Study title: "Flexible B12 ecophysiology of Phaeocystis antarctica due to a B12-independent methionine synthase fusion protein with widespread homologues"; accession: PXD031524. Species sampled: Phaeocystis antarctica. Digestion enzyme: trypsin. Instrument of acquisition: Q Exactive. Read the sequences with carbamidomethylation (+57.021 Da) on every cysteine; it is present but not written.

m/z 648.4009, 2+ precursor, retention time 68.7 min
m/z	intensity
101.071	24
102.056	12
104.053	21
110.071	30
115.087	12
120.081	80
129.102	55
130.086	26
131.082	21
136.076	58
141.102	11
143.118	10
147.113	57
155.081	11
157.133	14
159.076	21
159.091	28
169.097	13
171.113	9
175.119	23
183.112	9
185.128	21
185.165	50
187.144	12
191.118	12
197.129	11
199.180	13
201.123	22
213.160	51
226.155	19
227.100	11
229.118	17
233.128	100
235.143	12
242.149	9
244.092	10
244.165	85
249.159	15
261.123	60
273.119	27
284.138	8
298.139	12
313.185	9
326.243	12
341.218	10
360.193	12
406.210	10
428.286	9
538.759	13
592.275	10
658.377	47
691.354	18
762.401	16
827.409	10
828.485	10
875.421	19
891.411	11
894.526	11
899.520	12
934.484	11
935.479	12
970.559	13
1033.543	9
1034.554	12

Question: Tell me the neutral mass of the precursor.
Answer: 1294.787 Da, calculated as (m/z − 1.00728) × 2.

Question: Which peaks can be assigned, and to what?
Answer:
y(1) +K	147.113
y(6)	658.377
y(8) +GI	828.485
y(9) +A	899.520
y(10) +A	970.559
b(2) +VL	213.160
b(3) +L	326.243
y(1)-H2O	129.102
y(1)-NH3	130.086
a(2)	185.165
E immonium	102.056

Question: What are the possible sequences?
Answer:
* VLLAAGIPEATLK [0.99]

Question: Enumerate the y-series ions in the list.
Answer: y1, y6, y8, y9 and y10.

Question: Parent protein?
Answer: Nucleoside-diphosphate kinase (PANT1444_LOCUS9086, A0A7S0EJZ2), residues 261 to 273.

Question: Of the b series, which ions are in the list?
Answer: b2 and b3.